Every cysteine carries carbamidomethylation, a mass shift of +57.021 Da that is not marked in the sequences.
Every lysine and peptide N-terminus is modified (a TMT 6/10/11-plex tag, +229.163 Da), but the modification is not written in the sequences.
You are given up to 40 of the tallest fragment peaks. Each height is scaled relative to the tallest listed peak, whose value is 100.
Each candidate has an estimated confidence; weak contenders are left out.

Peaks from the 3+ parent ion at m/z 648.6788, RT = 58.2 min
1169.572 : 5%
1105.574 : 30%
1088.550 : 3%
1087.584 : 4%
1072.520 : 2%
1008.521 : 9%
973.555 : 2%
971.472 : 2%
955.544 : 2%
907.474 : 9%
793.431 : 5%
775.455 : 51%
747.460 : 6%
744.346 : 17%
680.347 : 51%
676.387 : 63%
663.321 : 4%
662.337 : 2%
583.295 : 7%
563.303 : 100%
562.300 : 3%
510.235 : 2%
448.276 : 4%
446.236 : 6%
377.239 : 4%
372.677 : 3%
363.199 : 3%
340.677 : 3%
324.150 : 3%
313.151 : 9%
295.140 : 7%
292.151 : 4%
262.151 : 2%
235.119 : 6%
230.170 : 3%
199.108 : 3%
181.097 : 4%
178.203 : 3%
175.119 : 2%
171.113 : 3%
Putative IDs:
* FADIVPTNLPHM[Oxidation]TSR	0.99
Mods: oxidation on M12; Calculated mass: 1943.0138 Da; Matched intensity: 96%; Backbone bonds with an ion: 13 of 14; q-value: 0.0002; Organism: Mus musculus
Annotated peaks: 175.119 [y1+ +R]; 262.151 [y2+ +S]; 363.199 [y3+ +T]; 510.235 [y4+ +M[Oxidation]]; 324.150 [y5++ +H]; 744.346 [y6+ +P]; 372.677 [y6++]; 971.472 [y8+ +NL]; 1072.520 [y9+ +T]; 1169.572 [y10+ +P]; 377.239 [b1+ +F]; 448.276 [b2+ +A]; 563.303 [b3+ +D]; 676.387 [b4+ +I]; 775.455 [b5+ +V]; 973.555 [b7+ +PT]; 446.236 [y4-CH4SO+]; 583.295 [y5-CH4SO+]; 292.151 [y5-CH4SO++]; 680.347 [y6-CH4SO+]; 340.677 [y6-CH4SO++]; 793.431 [y7-CH4SO+]; 907.474 [y8-CH4SO+]; 1008.521 [y9-CH4SO+]; 1105.574 [y10-CH4SO+]; 955.544 [b7-H2O+]; 747.460 [a5+]; 171.113 [internal PT-CO]; 181.097 [internal PT-H2O]; 199.108 [internal PT]; 235.119 [internal PH]; 295.140 [internal PTN-H2O]; 313.151 [internal PTN]; 230.170 [cleaved tag]

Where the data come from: In terms of species, the sample is from Mus musculus. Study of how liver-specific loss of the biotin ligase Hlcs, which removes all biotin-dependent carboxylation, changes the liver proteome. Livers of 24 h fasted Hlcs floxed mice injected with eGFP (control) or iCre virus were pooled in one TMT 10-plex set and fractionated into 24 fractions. Sample conditions: run type: fraction series; material: liver; genotype: Hlcs floxed; time: 24 h fasted; tmt mix: eGFP-injected control and iCre-injected Hlcs liver knockout; fraction: 7. Enzymatic digestion was performed using trypsin. MS/MS on Orbitrap Fusion Lumos, fragmentation by HCD.